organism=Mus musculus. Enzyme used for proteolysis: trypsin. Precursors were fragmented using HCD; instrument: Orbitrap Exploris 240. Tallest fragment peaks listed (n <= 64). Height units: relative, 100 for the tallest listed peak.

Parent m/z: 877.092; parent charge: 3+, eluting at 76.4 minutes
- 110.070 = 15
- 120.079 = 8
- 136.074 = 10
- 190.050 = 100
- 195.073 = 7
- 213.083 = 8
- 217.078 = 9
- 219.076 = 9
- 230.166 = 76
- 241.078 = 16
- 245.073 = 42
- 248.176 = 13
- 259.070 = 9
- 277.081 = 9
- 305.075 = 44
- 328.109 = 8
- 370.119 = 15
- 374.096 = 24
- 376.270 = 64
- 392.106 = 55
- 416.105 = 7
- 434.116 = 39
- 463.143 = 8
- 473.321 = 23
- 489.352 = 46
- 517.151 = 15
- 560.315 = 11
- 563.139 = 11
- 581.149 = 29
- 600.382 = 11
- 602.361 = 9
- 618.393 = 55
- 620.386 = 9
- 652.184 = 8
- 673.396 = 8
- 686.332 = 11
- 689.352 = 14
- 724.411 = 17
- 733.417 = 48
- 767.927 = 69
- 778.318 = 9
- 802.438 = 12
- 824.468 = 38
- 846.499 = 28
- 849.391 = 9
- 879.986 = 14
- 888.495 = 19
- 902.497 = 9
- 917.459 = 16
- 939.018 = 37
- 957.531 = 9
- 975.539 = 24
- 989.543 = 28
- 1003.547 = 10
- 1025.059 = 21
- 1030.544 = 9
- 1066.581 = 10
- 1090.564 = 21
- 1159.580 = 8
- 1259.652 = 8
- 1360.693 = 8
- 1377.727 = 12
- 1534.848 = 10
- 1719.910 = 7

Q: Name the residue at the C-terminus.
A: K, lysine.

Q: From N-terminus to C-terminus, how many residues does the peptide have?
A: It has 18 residues.

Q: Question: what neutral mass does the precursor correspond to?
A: That works out to 2628.254 Da: (m/z − 1.00728) × 3.

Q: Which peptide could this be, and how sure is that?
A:
- [Acetyl]-M[Oxidation]DEM[Oxidation]ATTQISK[TMT6plex]DELDELK[TMT6plex] (high, 99%)

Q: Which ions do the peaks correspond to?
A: b1 at 190.050 | internal DE-CO at 217.078 | internal M[Oxidation]A at 219.076 | intact tag at 230.166 | b2-CH4SO at 241.078 | internal DE at 245.073 | a2 at 277.081 | b2 at 305.075 | b3-CH4SO at 370.119 | internal DEM[Oxidation]-H2O at 374.096 | y1 at 376.270 | internal DEM[Oxidation] at 392.106 | b3-H2O at 416.105 | b3 at 434.116 | internal DEM[Oxidation]A at 463.143 | y2 at 489.352 | b4-CH4SO at 517.151 | internal SK[TMT6plex]D at 560.315 | b4-H2O at 563.139 | b4 at 581.149 | y3-H2O at 600.382 | y3 at 618.393 | b5 at 652.184 | internal ISK[TMT6plex]D at 673.396 | internal SK[TMT6plex]DE at 689.352 | y8++ at 724.411 | y4 at 733.417 | y9++ at 767.927 | y10++ at 824.468 | y5 at 846.499 | y11-NH3++ at 879.986 | y11++ at 888.495 | y12++ at 939.018 | y6-H2O at 957.531 | y6 at 975.539 | y13++ at 989.543 | y14++ at 1025.059 | y7 at 1090.564 | y9 at 1534.848

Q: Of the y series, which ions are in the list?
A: y1, y2, y3, y4, y5, y6, y7, y8, y9, y10, y11, y12, y13 and y14.